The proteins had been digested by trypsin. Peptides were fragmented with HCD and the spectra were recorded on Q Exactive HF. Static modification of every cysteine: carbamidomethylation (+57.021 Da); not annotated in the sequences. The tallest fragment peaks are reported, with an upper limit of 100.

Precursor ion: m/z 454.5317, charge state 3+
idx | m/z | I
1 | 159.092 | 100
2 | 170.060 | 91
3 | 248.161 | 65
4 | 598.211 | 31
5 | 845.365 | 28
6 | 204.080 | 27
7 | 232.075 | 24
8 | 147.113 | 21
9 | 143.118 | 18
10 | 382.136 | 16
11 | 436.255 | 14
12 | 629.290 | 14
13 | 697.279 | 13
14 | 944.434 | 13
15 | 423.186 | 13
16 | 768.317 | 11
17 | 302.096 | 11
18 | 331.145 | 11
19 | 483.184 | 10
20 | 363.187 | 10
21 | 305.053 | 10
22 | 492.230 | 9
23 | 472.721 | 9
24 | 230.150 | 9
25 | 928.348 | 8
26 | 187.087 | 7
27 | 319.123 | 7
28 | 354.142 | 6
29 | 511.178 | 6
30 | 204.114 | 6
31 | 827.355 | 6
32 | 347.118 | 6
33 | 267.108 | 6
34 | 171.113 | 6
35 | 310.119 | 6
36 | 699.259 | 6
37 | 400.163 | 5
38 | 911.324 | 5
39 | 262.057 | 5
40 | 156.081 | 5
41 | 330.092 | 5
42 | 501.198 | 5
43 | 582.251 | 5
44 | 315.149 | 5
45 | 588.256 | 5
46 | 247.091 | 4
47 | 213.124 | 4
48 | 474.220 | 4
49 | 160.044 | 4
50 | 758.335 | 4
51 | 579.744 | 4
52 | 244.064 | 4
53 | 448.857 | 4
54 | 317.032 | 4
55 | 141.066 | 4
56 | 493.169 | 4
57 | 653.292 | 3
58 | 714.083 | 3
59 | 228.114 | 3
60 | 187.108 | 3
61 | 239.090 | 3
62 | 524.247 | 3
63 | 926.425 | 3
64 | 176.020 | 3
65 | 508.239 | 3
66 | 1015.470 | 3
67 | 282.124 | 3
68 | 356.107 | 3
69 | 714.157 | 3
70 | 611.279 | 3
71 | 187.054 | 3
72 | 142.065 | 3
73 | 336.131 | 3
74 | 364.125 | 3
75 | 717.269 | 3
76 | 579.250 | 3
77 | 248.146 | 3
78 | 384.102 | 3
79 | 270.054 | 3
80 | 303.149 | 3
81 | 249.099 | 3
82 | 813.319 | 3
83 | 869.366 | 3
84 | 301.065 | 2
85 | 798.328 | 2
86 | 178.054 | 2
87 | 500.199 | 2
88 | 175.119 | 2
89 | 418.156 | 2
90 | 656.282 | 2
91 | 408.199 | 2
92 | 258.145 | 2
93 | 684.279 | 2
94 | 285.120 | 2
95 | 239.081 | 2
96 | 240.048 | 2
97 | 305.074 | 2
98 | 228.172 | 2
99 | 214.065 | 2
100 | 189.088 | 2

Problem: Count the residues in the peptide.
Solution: The peptide has 11 residues.

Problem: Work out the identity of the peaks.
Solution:
y1 +K	147.113
y2 +T	248.161
y3 +N[Deamidated]	363.187
y4 +E	492.230
y5 +H	629.290
y5²⁺	315.149
y6 +E	758.335
y7 +S	845.365
y7²⁺	423.186
y8 +V	944.434
y8²⁺	472.721
y9 +A	1015.470
y9²⁺	508.239
y10²⁺ +C	588.256
b2 +WC	347.118
b3 +A	418.156
b8²⁺	500.199
y2-H2O	230.150
y4-H2O	474.220
y5-H2O	611.279
y7-H2O	827.355
y8-H2O	926.425
y10-H2O²⁺	579.250
y10-NH3²⁺	579.744
a2	319.123
prec-NH3³⁺	448.857
int(AV-CO)	143.118
int(AV)	171.113
int(VS)	187.108
int(CA-CO)	204.080
int(CA)	232.075
int(EH-H2O)	249.099
int(AVS)	258.145
int(EH)	267.108
int(CAV)	331.145
int(SEH-H2O)	336.131
int(SEH)	354.142
int(HEN[Deamidated]-H2O)	364.125
int(HEN[Deamidated])	382.136
int(SEHE)	483.184
int(EHEN[Deamidated])	511.178
immonium W	159.092

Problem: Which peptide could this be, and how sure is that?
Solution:
1. WCAVSEHEN[Deamidated]TK (99%)

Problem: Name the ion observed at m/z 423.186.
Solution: Ion y7²⁺ is the peak at m/z 423.186: the last 7 residues (SEHENTK), charge 2+.

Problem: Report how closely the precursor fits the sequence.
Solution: The computed m/z is 454.5312; the error is therefore +1.1 ppm.

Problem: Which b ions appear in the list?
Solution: b2, b3 and b8.